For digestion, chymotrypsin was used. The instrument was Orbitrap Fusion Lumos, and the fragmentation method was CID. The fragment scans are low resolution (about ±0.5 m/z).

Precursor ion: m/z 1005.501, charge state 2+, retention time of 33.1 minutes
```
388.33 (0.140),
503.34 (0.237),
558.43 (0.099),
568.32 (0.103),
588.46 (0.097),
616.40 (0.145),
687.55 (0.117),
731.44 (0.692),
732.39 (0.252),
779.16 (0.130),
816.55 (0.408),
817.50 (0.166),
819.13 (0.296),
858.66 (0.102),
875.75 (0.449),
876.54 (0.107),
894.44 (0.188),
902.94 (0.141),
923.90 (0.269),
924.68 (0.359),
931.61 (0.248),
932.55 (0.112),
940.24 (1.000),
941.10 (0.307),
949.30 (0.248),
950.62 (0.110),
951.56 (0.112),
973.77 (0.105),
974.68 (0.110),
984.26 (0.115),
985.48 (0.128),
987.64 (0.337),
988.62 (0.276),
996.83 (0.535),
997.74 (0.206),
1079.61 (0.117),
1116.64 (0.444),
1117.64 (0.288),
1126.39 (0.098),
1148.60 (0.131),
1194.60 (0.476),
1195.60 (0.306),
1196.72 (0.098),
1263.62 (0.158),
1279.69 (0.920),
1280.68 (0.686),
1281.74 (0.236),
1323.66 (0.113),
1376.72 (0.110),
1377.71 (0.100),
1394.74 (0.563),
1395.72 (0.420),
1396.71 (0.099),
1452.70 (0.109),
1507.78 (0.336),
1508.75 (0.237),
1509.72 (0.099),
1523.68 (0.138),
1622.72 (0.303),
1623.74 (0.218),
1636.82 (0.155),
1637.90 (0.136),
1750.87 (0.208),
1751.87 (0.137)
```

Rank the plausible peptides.
YPLEIDYGQDEEAVKKL
Reliability: 99%

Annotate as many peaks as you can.
m/z 388.33: y3
m/z 503.34: b4
m/z 558.43: y5
m/z 588.46: a5
m/z 616.40: b5
m/z 687.55: y6
m/z 731.44: b6
m/z 732.39: b6 M+1
m/z 816.55: y7
m/z 817.50: y7 M+1
m/z 819.13: y14++
m/z 875.75: y15++
m/z 894.44: b7
m/z 931.61: y8
m/z 932.55: y8 M+1
m/z 940.24: b16++
m/z 951.56: b8
m/z 996.83: precursor-H2O++
m/z 1079.61: b9
m/z 1116.64: y10
m/z 1117.64: y10 M+1
m/z 1194.60: b10
m/z 1195.60: b10 M+1
m/z 1279.69: y11
m/z 1280.68: y11 M+1
m/z 1323.66: b11
m/z 1376.72: y12-H2O
m/z 1394.74: y12
m/z 1395.72: y12 M+1
m/z 1452.70: b12
m/z 1507.78: y13
m/z 1508.75: y13 M+1
m/z 1523.68: b13
m/z 1622.72: b14
m/z 1623.74: b14 M+1
m/z 1636.82: y14
m/z 1637.90: y14 M+1
m/z 1750.87: b15
m/z 1751.87: b15 M+1

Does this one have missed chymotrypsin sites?
2 missed, following L3 and Y7.

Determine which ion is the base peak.
m/z 940.24 is b16++: the first 16 residues (YPLEIDYGQDEEAVKK), charge 2+.

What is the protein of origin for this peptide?
Poly [ADP-ribose] polymerase 1 (PARP1, P09874), residues 639 to 655.

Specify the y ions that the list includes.
y3, y5, y6, y7, y8, y10, y11, y12, y13, y14 and y15.